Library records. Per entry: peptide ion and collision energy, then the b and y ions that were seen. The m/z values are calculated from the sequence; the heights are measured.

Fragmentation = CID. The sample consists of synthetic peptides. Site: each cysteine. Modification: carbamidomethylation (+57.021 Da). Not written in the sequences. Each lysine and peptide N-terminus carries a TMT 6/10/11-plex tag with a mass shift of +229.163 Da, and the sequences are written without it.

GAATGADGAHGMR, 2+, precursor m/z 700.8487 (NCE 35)
287.19 4.0 <b1>
358.23 5.0 <b2>
363.18 3.0 <y3>
429.27 5.0 <b3>
486.72 3.0 <y10++>
519.76 2.0 <b10++>
530.31 5.0 <b4>
548.27 9.0 <b11++>
557.76 1.0 <y12++>
571.28 3.0 <y5>
587.34 5.0 <b5>
613.79 1.0 <b12++>
628.30 100.0 <y6>
658.37 10.0 <b6>
743.33 7.0 <y7>
773.40 85.0 <b7>
814.36 2.0 <y8>
830.42 3.0 <b8>
871.38 3.0 <y9>
901.46 3.0 <b9>
972.43 5.0 <y10>
1038.52 3.0 <b10>
1043.47 6.0 <y11>
1226.58 4.0 <b12>

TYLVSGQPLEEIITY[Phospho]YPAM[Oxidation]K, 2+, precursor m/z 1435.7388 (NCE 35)
494.28 12.0 <b2>
523.31 3.0 <y2>
594.35 1.0 <y3>
607.37 28.0 <b3>
691.40 35.0 <y4>
706.43 34.0 <b4>
793.47 15.0 <b5>
850.49 10.0 <b6>
854.46 28.0 <y5>
978.55 100.0 <b7>
1075.60 3.0 <b8>
1083.03 1.0 <y16++>
1097.49 17.0 <y6>
1132.56 3.0 <y17++>
1188.68 15.0 <b9>
1198.54 40.0 <y7>
1270.63 1.0 <y19++>
1311.63 31.0 <y8>
1317.73 27.0 <b10>
1424.71 3.0 <y9>
1446.77 20.0 <b11>
1553.75 5.0 <y10>
1559.85 30.0 <b12>
1672.94 48.0 <b13>
1682.80 4.0 <y11>
1773.98 12.0 <b14>
1795.88 7.0 <y12>
1892.93 41.0 <y13>

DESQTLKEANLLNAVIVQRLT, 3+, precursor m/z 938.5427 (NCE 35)
345.20 26.0 <b1>
389.25 1.0 <y3>
474.24 3.0 <b2>
517.31 3.0 <y4>
561.27 1.0 <b3>
563.85 2.0 <y10++>
616.38 9.0 <y5>
630.86 11.0 <b7++>
689.33 1.0 <b4>
695.38 19.0 <b8++>
729.46 12.0 <y6>
730.90 13.0 <b9++>
787.92 33.0 <b10++>
790.38 3.0 <b5>
828.53 9.0 <y7>
844.47 28.0 <b11++>
899.57 44.0 <y8>
901.01 18.0 <b12++>
903.46 5.0 <b6>
956.08 5.0 <y15++>
958.03 14.0 <b13++>
993.55 26.0 <b14++>
1012.63 4.0 <y16++>
1013.61 18.0 <y9>
1043.08 28.0 <b15++>
1063.15 2.0 <y17++>
1099.63 16.0 <b16++>
1126.69 13.0 <y10>
1127.18 7.0 <y18++>
1149.16 6.0 <b17++>
1170.69 10.0 <y19++>
1213.19 6.0 <b18++>
1235.22 100.0 <y20++>
1239.78 6.0 <y11>
1353.82 6.0 <y12>
1424.86 8.0 <y13>
1553.90 3.0 <y14>

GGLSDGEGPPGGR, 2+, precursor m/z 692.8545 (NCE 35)
287.19 2.0 <b1>
344.21 4.0 <b2>
386.21 1.0 <y4>
457.30 8.0 <b3>
483.27 9.0 <y5>
540.29 66.0 <y6>
544.33 5.0 <b4>
659.36 100.0 <b5>
669.33 2.0 <y7>
716.38 4.0 <b6>
726.35 92.0 <y8>
841.38 3.0 <y9>
845.42 50.0 <b7>
902.44 21.0 <b8>
928.41 7.0 <y10>
999.49 3.0 <b9>
1041.50 2.0 <y11>
1098.52 3.0 <y12>
1153.57 1.0 <b11>
1210.59 4.0 <b12>

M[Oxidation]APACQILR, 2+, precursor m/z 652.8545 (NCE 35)
288.20 5.0 <y2>
345.19 3.0 <y5++>
377.21 45.0 <b1>
401.29 5.0 <y3>
429.24 1.0 <y7++>
448.24 36.0 <b2>
464.76 4.0 <y8++>
529.35 6.0 <y4>
545.30 5.0 <b3>
616.33 19.0 <b4>
689.38 4.0 <y5>
760.41 3.0 <y6>
776.36 10.0 <b5>
857.47 100.0 <y7>
904.42 17.0 <b6>
928.50 75.0 <y8>
1017.51 21.0 <b7>
1130.59 32.0 <b8>

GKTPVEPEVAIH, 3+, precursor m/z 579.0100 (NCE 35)
269.16 2.0 <y2>
340.20 1.0 <y3>
373.25 1.0 <b3++>
397.71 1.0 <y7++>
439.27 1.0 <y4>
471.31 3.0 <b5++>
535.83 19.0 <b6++>
546.29 4.0 <y10++>
568.31 1.0 <y5>
648.88 24.0 <b8++>
665.36 2.0 <y6>
698.42 28.0 <b9++>
724.92 1.0 <y11++>
733.93 100.0 <b10++>
745.50 1.0 <b3>
790.48 50.0 <b11++>
1070.66 2.0 <b6>

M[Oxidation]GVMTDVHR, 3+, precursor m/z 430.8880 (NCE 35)
156.59 3.6 <y2++>
175.12 16.4 <y1>
206.13 21.8 <y3++>
263.64 5.5 <y4++>
312.18 30.9 <y2>
314.16 25.5 <y5++>
377.21 3.6 <b1>
379.68 16.4 <y6++>
411.25 43.6 <y3>
434.23 3.6 <b2>
526.27 45.5 <y4>
533.30 29.1 <b3>
558.77 18.2 <b8++>
627.32 100.0 <y5>
664.34 27.3 <b4>
758.36 7.3 <y6>
880.41 10.9 <b6>
979.48 1.8 <b7>

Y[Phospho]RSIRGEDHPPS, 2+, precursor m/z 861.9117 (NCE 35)
300.16 29.0 <y3>
341.15 2.0 <y6++>
437.21 35.0 <y4>
473.20 2.0 <b1>
552.24 4.0 <y5>
586.29 1.0 <b7++>
629.30 4.0 <b2>
643.81 20.0 <b8++>
712.34 44.0 <b9++>
716.33 2.0 <b3>
738.31 12.0 <y7>
760.86 18.0 <b10++>
809.39 16.0 <b11++>
829.42 17.0 <b4>
894.41 2.0 <y8>
985.52 8.0 <b5>
1007.49 2.0 <y9>
1042.54 1.0 <b6>
1094.52 2.0 <y10>
1171.58 8.0 <b7>
1250.62 1.0 <y11>
1286.61 100.0 <b8>
1423.67 23.0 <b9>